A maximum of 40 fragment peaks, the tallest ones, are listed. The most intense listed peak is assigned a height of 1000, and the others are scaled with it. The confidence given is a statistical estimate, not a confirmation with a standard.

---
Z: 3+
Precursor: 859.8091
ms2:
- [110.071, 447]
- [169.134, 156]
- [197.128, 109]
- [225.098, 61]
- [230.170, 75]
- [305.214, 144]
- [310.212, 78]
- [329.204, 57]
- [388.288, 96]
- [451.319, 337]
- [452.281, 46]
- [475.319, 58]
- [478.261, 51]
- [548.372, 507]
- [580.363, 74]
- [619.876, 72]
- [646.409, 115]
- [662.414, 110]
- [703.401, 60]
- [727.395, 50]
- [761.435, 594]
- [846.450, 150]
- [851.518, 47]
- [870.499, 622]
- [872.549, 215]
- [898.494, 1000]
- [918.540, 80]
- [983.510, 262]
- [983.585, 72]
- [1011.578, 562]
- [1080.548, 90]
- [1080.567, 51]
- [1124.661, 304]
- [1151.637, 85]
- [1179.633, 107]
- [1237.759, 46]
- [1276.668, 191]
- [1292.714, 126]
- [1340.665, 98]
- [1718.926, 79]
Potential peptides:
1. [+304.2071]-LK[+100.0160]DHLLIPVSNSEM[+15.9949]EK[+304.2071] - 0.90
Elemental formula: C101[13C]14H191N23[15N]4O36S
Calculated monoisotopic mass: 2576.4017 Da
Mass error: +1.5 ppm
Bonds covered: 10 of 15
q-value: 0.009
From protein: N(G),N(G)-dimethylarginine dimethylaminohydrolase 1 (Ddah1, Q9CWS0)
Organism: Mus musculus
Precursor neutral mass: 2576.405 Da
Residues whose order the peaks leave open: P8-E13
Ion assignments: y1 at 451.32, y2 at 580.36, y3 at 727.40, y9 at 1340.67, y15++ at 1080.57, b2 at 646.41, b3 at 761.44, b4 at 898.49, b5 at 1011.58, b6 at 1124.66, y7-CH4SO at 1080.55, y9-CH4SO at 1276.67, a4 at 870.50, a5 at 983.59, int PV-CO at 169.13, int PV at 197.13, int IPV at 310.21, imm(H) at 110.07, intact tag at 305.21

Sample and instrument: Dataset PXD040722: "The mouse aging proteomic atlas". Sample source (organism): Mus musculus. Sample conditions: strain: C57BL/6J; genotype: wild type; mixed in run: ages 6, 15, 24 and 30 months. Protease used: trypsin. For these measurements the instrument was Orbitrap Fusion Lumos.